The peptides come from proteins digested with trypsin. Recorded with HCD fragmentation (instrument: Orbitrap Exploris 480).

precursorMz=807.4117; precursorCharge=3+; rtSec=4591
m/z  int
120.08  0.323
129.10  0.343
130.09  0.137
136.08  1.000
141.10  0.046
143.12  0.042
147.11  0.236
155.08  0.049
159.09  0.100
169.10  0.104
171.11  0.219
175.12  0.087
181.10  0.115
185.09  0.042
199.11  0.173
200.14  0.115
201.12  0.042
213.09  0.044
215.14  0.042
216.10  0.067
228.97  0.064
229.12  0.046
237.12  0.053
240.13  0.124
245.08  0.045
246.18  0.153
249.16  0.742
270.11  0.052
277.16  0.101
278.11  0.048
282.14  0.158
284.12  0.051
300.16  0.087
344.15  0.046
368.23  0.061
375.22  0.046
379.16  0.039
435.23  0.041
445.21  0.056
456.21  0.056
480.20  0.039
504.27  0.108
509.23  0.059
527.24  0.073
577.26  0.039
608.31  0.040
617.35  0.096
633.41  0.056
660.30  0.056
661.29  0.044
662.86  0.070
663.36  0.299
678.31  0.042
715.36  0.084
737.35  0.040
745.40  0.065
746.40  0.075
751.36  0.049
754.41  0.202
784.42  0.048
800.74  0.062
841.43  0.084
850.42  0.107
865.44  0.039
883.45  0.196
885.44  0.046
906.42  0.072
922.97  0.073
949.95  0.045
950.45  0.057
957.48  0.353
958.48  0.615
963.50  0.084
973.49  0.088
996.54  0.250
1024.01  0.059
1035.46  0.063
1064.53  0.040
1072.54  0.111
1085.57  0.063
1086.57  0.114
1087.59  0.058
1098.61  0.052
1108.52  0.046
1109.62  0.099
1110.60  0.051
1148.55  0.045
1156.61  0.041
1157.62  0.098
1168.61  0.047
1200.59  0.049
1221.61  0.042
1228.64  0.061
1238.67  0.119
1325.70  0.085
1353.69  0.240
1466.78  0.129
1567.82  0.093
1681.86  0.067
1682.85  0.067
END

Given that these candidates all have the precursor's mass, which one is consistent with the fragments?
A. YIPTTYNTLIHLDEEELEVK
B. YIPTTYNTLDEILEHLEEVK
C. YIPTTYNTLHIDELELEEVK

B, that is, YIPTTYNTLDEILEHLEEVK.

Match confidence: almost certain, 99%
Annotated peaks:
129.10  y1-H2O
130.09  y1-NH3
136.08  imm Y
147.11  y1
171.11  PT-CO internal
181.10  PT-H2O internal
199.11  PT internal
201.12  LD-CO internal
215.14  TL internal
216.10  NT internal
229.12  LD internal
245.08  DE internal
246.18  y2
249.16  a2
277.16  b2
278.11  YN internal
282.14  PTT-H2O internal
300.16  PTT internal
375.22  y3
379.16  TYN internal
504.27  y4
509.23  EHLE internal
577.26  PTTYN internal
617.35  y5
678.31  PTTYNT internal
715.36  y18+++
754.41  y6
784.42  y13++
841.43  y14++
865.44  y7-H2O
883.45  y7
922.97  y15++
973.49  y16++
996.54  y8
1024.01  y17++
1072.54  y18++
1109.62  y9
1238.67  y10
1353.69  y11
1466.78  y12
1567.82  y13
1681.86  y14